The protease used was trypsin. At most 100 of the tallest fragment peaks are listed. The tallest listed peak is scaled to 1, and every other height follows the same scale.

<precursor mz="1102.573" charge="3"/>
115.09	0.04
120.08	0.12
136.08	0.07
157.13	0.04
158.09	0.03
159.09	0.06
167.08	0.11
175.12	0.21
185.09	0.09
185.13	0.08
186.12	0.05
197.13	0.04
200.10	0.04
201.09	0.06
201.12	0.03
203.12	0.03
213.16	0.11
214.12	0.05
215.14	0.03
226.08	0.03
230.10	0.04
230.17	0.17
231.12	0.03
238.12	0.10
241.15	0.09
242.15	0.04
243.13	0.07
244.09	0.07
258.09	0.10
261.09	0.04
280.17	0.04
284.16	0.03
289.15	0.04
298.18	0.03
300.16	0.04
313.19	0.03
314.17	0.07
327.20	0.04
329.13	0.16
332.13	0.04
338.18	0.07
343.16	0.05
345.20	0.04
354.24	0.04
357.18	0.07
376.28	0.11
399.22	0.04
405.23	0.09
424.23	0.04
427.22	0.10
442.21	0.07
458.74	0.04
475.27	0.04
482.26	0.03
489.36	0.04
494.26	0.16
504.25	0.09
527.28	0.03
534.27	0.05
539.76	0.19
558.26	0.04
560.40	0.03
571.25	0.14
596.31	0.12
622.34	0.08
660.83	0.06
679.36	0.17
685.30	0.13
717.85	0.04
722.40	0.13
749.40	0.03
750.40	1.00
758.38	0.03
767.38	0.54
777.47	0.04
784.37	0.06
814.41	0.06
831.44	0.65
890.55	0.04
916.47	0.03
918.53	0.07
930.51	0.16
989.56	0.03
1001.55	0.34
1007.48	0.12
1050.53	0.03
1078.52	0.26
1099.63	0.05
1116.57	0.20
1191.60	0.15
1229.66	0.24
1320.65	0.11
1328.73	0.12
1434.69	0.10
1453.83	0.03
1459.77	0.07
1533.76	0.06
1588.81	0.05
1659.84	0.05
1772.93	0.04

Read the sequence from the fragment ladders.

Since the precursor at m/z 1102.573 has charge 3+, its neutral mass is 3304.697 Da.

The y series goes from the C-terminus, and its starting value is water plus a proton (19.018):
y1 175.12: +156.10 = R
y3 405.23: +230.11 = possibly E + T, or M + V (order not shown)
y4 534.27: +129.04 = E
y? 831.44: +297.17 = a gap of unknown composition
y? 930.51: +99.07 = V
y? 1001.55: +71.04 = A
y? 1116.57: +115.02 = D
y? 1229.66: +113.09 = L/I
y? 1328.73: +99.07 = V
y? 1459.77: +131.04 = M
y? 1588.81: +129.04 = E
y? 1659.84: +71.03 = A
y? 1772.93: +113.09 = L/I
Delta (MH+ - last y): 1532.77 = a gap of unknown composition

b ladder as read from the N-terminus, with a proton (1.007) as the base:
b? 475.27: +474.26 = possibly M + N, after taking off the terminal +229.16 (order not shown)
b? 622.34: +147.07 = F
b? 679.36: +57.02 = G
b? 750.40: +71.04 = A
b? 1007.48: +257.08 = possibly C(+57.02) + P (order not shown)
b? 1078.52: +71.04 = A
b? 1191.60: +113.08 = L/I
b? 1320.65: +129.05 = E
b? 1434.69: +114.04 = N
b? 1533.76: +99.07 = V

The steps fix [474.26 Da]FGA[257.08 Da]ALENVLAEMVLDAV[297.17 Da]E[230.11 Da]R, where a mass stands for residues that they leave open. L is written for L/I.

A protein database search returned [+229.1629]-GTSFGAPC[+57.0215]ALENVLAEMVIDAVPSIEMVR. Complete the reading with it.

[+229.1629]-GTS accounts for the 474.26 gap (calc. 474.264).
PC[+57.0215] accounts for the 257.08 gap (calc. 257.083).
PSI accounts for the 297.17 gap (calc. 297.169).
MV accounts for the 230.11 gap (calc. 230.109).
Whole peptide: calculated 3304.671 Da, measured 3304.697.

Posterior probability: 0.99
Ions assigned: 120.08 imm F, 157.13 internal-AL-28, 158.09 y1-17, 167.08 internal-PS-18, 175.12 y1, 185.09 internal-PS, 185.13 internal-AL, 186.12 internal-NV-28, 197.13 internal-VP, 201.09 internal-AE, 201.12 internal-SI, 203.12 internal-MV-28, 213.16 internal-VL, 214.12 internal-NV, 215.14 internal-LE-28, 226.08 internal-EN-18, 230.10 internal-PC[+57.0215]-28, 230.17 cleaved tag, 231.12 internal-MV, 243.13 internal-LE, 244.09 internal-EN, 258.09 internal-PC[+57.0215], 261.09 internal-EM, 280.17 internal-PSI-18, 284.16 internal-VPS, 298.18 internal-PSI, 300.16 internal-IDA, 314.17 internal-ALE, 327.20 internal-NVL, 329.13 internal-APC[+57.0215], 332.13 internal-AEM, 343.16 internal-ENV, 357.18 internal-LEN, 399.22 internal-VIDA, 405.23 y3, 427.22 internal-PSIE, 442.21 internal-PC[+57.0215]AL, 475.27 b3, 534.27 y4, 558.26 internal-PSIEM, 571.25 internal-PC[+57.0215]ALE, 622.34 b4, 679.36 b5, 685.30 internal-PC[+57.0215]ALEN, 722.40 a6, 750.40 b6, 814.41 y7-17, 831.44 y7, 930.51 y8, 1001.55 y9, 1007.48 b8, 1050.53 a9, 1078.52 b9, 1116.57 y10, 1191.60 b10, 1229.66 y11, 1320.65 b11, 1328.73 y12, 1434.69 b12, 1459.77 y13, 1533.76 b13, 1588.81 y14, 1659.84 y15, 1772.93 y16